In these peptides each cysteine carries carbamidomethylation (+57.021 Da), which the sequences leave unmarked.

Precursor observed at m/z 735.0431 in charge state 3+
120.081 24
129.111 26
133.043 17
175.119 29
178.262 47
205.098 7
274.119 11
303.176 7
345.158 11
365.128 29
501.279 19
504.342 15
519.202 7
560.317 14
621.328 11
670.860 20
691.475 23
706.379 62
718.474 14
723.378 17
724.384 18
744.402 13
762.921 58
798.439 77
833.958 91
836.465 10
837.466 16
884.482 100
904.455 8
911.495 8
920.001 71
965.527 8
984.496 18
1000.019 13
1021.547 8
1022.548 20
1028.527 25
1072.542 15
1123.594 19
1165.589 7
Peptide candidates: {"FGCATAAIAVTRPGTAPAMPSR": 0.99}
PTMs: only the fixed ones; Molecular formula: C94H155N29O28S2; Error: +1.7 ppm; Matched intensity: 66%; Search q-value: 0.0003; Protein: Ribokinase (rbsK, A0A7W6Y7L0)
Identified fragments:
120.081 24 Imm-F
129.111 26 none
133.043 17 Imm-C(cam)
175.119 29 y1
178.262 47 none
205.098 7 b2
274.119 11 none
303.176 7 none
345.158 11 none
365.128 29 b3
501.279 19 none
504.342 15 none
519.202 7 b5-H2O
560.317 14 none
621.328 11 y12²⁺
670.860 20 y13²⁺
691.475 23 none
706.379 62 y14²⁺
718.474 14 none
723.378 17 none
724.384 18 none
744.402 13 none
762.921 58 y15²⁺
798.439 77 y16²⁺
833.958 91 y17²⁺
836.465 10 none
837.466 16 none
884.482 100 y18²⁺
904.455 8 none
911.495 8 y19-NH3²⁺
920.001 71 y19²⁺
965.527 8 none
984.496 18 y10
1000.019 13 y20²⁺
1021.547 8 none
1022.548 20 none
1028.527 25 y21²⁺
1072.542 15 none
1123.594 19 none
1165.589 7 none

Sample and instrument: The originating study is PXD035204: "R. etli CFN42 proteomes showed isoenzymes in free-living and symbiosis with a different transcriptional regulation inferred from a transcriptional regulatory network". Organism of origin: Rhizobium etli CFN 42. Conditions of this sample: strain: CFN42; material: free-living cells; setting: free-living culture; time: 6 h growth; medium: minimal medium with ammonium chloride and succinate. Digestion: trypsin. The measurements used LTQ as the mass spectrometer and HCD for fragmentation.